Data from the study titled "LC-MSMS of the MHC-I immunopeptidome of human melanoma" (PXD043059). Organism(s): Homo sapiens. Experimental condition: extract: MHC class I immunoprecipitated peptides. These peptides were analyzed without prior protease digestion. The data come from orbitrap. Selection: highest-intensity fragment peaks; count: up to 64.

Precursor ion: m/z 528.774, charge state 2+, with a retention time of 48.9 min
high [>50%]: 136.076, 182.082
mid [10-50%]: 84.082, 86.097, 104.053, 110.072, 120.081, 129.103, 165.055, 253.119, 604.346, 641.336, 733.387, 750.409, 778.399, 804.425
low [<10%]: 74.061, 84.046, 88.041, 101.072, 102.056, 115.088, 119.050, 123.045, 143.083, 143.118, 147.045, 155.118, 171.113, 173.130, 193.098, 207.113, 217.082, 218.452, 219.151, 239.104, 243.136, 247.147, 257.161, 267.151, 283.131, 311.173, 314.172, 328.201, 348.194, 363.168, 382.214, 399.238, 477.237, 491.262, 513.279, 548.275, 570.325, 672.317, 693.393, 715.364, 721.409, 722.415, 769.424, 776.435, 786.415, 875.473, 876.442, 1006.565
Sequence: KQAYLEAAY
ID confidence: almost certain
Chemical formula: C49H73N11O15
Calculated mass: 1055.5288 Da
Matched intensity: 53%
Bonds covered: 7 of 8
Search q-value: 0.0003
From protein: Uridine phosphorylase 1 (UPP1, Q16831)
Residues: 232-240
Order not shown by the fragments: K1-Q2
Ion assignments:
| m/z | ion |
|---|---|
| 182.08 | y1 |
| 136.08 | Imm-Y |
| 733.39 | b6 |
| 804.43 | b7 |
| 86.10 | Imm-L/I |
| 84.08 | Imm-K-NH3 |
| 253.12 | y2 |
| 604.35 | b5 |
| 102.06 | Imm-E |
| 875.47 | b8 |
| 491.26 | b4 |
| 328.20 | b3 |
| 548.28 | y5-H2O |
| 84.05 | Imm-E-H2O |
| 243.14 | internal-LE |
| 477.24 | internal-AYLE |
| 143.08 | internal-AA |
| 314.17 | internal-LEA |
| 115.09 | internal-AA-CO |
| 363.17 | internal-QAY |
| 776.44 | a7 |
| 101.07 | Imm-Q |
| 257.16 | b2 |
| 786.42 | b7-H2O |
| 311.17 | b3-NH3 |
| 348.19 | internal-AYL |